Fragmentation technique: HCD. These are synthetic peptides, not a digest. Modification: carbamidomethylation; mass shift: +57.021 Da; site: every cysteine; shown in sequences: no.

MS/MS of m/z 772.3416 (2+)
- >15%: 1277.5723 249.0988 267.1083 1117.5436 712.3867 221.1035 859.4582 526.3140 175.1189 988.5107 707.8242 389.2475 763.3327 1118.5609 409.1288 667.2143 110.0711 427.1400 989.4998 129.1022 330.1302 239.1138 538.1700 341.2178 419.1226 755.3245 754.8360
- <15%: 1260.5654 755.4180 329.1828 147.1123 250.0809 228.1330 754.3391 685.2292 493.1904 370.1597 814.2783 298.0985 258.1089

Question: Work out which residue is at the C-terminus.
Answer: Arginine, written R.

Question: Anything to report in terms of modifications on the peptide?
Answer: Negative.

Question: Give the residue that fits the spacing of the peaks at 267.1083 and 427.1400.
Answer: The gap is 160.0317, which matches cysteine (C) with carbamidomethylation, residue mass 160.0306.

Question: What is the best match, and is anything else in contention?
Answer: EHCEEFWHTIR
Probability: 0.99

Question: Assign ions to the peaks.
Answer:
y1	175.12
y3	389.25
y4	526.31
y5	712.39
y6	859.46
y7	988.51
y8	1117.54
y9	1277.57
y10(2+)	707.82
b2	267.11
b3	427.14
b5	685.23
y9-17	1260.57
b2-18	249.10
b3-18	409.13
b4-18	538.17
b5-18	667.21
b6-18	814.28
a2	239.11
precursor-18(2+)	763.33
int(HC)	298.10
int(CEE)	419.12
imm. H	110.07

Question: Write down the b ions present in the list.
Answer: b2, b3 and b5.

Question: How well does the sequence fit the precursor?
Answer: With a calculated m/z of 772.3410, the error comes to +0.8 ppm.

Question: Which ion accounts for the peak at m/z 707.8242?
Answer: m/z 707.8242 is y10(2+): the last 10 residues (HCEEFWHTIR), charge 2+.